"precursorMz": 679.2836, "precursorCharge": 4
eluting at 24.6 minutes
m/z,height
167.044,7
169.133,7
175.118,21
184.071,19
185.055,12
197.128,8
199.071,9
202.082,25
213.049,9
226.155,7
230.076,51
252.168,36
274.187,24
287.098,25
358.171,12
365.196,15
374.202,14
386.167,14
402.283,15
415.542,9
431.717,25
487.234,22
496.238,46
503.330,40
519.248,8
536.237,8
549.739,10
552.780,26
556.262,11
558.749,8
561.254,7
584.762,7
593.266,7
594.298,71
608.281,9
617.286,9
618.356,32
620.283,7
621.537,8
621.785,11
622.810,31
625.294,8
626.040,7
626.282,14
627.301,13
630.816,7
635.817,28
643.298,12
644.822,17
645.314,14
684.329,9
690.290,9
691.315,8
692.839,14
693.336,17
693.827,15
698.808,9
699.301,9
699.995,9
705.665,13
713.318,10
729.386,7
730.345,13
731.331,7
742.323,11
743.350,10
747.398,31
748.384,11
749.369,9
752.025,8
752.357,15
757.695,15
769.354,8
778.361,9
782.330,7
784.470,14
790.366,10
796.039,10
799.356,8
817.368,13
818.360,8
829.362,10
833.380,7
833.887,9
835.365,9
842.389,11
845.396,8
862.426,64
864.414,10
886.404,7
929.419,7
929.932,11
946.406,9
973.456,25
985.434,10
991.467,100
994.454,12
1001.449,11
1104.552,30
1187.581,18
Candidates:
1. NDGVKESSES(ph)TNTT(ph)IEDEDTKVR: 60%
2. NDGVKESSEST(ph)NTT(ph)IEDEDTKVR: 15%
3. NDGVKESSES(ph)TNT(ph)TIEDEDTKVR: 15%
Organism: Mus musculus
Precursor neutral mass: 2713.105 Da
Labelled peaks (top candidate): 175.12 [y1] | 202.08 [a2] | 213.05 [b2-NH3] | 230.08 [b2] | 252.17 [y4^2] | 274.19 [y2] | 287.10 [b3] | 358.17 [a4] | 365.20 [y6-H2O^2] | 374.20 [y6^2] | 386.17 [b4] | 402.28 [y3] | 431.72 [y7^2] | 487.23 [y8-H2O^2] | 496.24 [y8^2] | 503.33 [y4] | 552.78 [y9^2] | 558.75 [b11-H3PO4^2] | 594.30 [y10-H3PO4^2] | 618.36 [y5] | 625.29 [b6-H2O] | 626.28 [b6-NH3] | 643.30 [b6] | 644.82 [y11-H3PO4^2] | 729.39 [y6-H2O] | 742.32 [y12-NH3^2] | 747.40 [y6] | 799.36 [b8-H2O] | 817.37 [b8] | 845.40 [y7-NH3] | 862.43 [y7] | 946.41 [b9] | 973.46 [y8-H2O] | 991.47 [y8] | 1104.55 [y9] | 1187.58 [y10-H3PO4]

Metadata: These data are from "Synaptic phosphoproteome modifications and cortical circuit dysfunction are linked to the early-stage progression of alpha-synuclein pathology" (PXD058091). The sample was taken from Mus musculus. Sample conditions: strain: C57; material: sensorimotor cortex homogenate; treatment: alpha-synuclein preformed fibrils; time: 3 months post-injection; extract: phosphopeptide enrichment (PolyMAC). Digest: trypsin. Mass spectrometer: Orbitrap Fusion Lumos. Fragmentation method: HCD.